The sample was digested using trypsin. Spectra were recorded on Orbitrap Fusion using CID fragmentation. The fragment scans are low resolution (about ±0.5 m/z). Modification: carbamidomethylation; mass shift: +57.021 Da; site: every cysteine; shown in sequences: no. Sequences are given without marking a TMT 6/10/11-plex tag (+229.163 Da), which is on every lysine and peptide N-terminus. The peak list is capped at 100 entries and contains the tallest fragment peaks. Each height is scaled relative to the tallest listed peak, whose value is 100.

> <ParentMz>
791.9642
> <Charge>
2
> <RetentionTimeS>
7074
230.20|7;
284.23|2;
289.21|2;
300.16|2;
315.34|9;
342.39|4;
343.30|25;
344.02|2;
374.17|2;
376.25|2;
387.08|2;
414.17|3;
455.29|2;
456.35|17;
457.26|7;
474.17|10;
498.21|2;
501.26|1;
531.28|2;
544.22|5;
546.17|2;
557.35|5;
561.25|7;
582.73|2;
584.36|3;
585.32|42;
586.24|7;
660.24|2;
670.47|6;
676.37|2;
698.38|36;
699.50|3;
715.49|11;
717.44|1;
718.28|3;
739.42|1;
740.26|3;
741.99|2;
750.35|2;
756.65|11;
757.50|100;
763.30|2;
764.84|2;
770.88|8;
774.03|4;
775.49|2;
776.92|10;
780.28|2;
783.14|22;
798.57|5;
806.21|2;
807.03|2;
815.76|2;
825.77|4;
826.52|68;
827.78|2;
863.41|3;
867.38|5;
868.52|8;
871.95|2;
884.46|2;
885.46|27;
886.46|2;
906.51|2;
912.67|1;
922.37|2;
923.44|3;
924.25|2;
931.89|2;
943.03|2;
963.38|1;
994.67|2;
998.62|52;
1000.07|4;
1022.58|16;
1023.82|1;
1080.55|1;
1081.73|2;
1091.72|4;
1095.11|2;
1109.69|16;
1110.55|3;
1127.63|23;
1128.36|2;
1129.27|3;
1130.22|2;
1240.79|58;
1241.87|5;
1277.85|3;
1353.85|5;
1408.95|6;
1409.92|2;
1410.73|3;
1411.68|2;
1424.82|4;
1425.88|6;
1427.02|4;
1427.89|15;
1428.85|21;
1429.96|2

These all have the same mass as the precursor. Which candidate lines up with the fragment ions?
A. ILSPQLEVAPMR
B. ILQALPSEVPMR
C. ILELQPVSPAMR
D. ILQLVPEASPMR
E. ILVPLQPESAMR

Candidate C.

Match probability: 99%
Peak identities: a(1)+ at 315.34 | b(1)+ at 343.30 | b(2)+ at 456.35 | y(4)+ at 474.17 | y(5)-NH3+ at 544.22 | a(3)+ at 557.35 | y(5)+ at 561.25 | b(3)+ at 585.32 | b(3)+ 13C at 586.24 | a(4)+ at 670.47 | b(4)+ at 698.38 | b(4)+ 13C at 699.50 | y(7)+ at 757.50 | prec-H2O++ at 783.14 | a(5)+ at 798.57 | b(5)+ at 826.52 | y(8)-H2O+ at 867.38 | y(8)-NH3+ at 868.52 | y(8)+ at 885.46 | y(8)+ 13C at 886.46 | b(6)+ at 923.44 | y(9)+ at 998.62 | b(7)+ at 1022.58 | b(8)-H2O+ at 1091.72 | b(8)+ at 1109.69 | y(10)+ at 1127.63 | y(11)+ at 1240.79 | y(11)+ 13C at 1241.87 | b(10)+ at 1277.85 | b(11)+ at 1408.95 | b(11)+ 13C at 1409.92